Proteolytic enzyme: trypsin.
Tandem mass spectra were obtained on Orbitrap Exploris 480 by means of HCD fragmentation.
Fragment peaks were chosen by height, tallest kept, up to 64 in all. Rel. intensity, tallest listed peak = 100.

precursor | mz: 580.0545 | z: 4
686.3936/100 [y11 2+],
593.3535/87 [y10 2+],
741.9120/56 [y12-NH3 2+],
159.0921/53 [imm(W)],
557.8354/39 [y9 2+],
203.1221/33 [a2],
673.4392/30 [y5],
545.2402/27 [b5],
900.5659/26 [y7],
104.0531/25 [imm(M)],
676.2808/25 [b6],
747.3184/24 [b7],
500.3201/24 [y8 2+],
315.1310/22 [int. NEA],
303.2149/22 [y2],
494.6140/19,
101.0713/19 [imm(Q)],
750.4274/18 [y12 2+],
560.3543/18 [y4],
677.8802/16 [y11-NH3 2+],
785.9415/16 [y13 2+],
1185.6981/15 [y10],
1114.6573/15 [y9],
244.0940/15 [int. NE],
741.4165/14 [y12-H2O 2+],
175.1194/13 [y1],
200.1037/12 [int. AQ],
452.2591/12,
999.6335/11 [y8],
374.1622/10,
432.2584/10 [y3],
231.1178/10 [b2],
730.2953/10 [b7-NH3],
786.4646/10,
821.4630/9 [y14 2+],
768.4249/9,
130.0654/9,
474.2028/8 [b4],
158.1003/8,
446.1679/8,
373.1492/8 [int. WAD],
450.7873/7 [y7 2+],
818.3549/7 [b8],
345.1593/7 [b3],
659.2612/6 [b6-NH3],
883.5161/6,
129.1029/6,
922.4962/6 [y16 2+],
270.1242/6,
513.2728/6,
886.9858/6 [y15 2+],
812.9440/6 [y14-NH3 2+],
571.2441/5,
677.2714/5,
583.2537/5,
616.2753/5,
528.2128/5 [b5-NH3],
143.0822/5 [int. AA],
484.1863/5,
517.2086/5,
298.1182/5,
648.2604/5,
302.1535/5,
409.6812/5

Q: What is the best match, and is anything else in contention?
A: {"MVNEAMAAQWADVNIIKEKR": 0.99}

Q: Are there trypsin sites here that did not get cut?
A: 2, located after K17 and K19.

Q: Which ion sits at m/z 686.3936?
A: The peak at m/z 686.3936 comes from y11 2+, that is, the last 11 residues (WADVNIIKEKR), charge 2+.

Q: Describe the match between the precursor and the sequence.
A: theoretical_mz=580.0502; error=+7.3 ppm.